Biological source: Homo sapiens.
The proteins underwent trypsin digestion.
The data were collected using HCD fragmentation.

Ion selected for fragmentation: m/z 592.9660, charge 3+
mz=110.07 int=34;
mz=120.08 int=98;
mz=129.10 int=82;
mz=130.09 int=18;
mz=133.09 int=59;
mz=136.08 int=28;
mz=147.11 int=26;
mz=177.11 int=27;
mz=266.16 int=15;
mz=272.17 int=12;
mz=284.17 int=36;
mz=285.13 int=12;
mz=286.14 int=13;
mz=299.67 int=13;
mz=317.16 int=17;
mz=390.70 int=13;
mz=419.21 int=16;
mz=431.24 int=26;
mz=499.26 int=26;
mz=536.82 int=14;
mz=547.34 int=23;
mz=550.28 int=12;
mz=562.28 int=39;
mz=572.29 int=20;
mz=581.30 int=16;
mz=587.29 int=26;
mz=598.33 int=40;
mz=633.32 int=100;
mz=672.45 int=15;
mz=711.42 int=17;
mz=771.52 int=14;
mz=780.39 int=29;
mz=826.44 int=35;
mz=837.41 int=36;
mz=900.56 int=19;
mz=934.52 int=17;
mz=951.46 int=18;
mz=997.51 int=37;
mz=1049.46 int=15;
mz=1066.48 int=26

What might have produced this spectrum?
#1 KLGQNGLDNGFAMFHK (prob. 99%)

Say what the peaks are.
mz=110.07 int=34 imm H;
mz=120.08 int=98 imm F;
mz=129.10 int=82 y1-18;
mz=130.09 int=18 y1-17;
mz=133.09 int=59 ?;
mz=136.08 int=28 ?;
mz=147.11 int=26 y1;
mz=177.11 int=27 ?;
mz=266.16 int=15 y2-18;
mz=272.17 int=12 ?;
mz=284.17 int=36 y2;
mz=285.13 int=12 ?;
mz=286.14 int=13 internal-GLD;
mz=299.67 int=13 b6^2;
mz=317.16 int=17 y5^2;
mz=390.70 int=13 y6^2;
mz=419.21 int=16 y7^2;
mz=431.24 int=26 y3;
mz=499.26 int=26 b10^2;
mz=536.82 int=14 ?;
mz=547.34 int=23 ?;
mz=550.28 int=12 ?;
mz=562.28 int=39 y4;
mz=572.29 int=20 ?;
mz=581.30 int=16 ?;
mz=587.29 int=26 p-17^3;
mz=598.33 int=40 b6;
mz=633.32 int=100 y5;
mz=672.45 int=15 ?;
mz=711.42 int=17 b7;
mz=771.52 int=14 ?;
mz=780.39 int=29 y6;
mz=826.44 int=35 b8;
mz=837.41 int=36 y7;
mz=900.56 int=19 ?;
mz=934.52 int=17 ?;
mz=951.46 int=18 y8;
mz=997.51 int=37 b10;
mz=1049.46 int=15 ?;
mz=1066.48 int=26 y9

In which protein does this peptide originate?
Peroxisomal acyl-coenzyme A oxidase 3 (ACOX3, O15254), residues 250 to 265.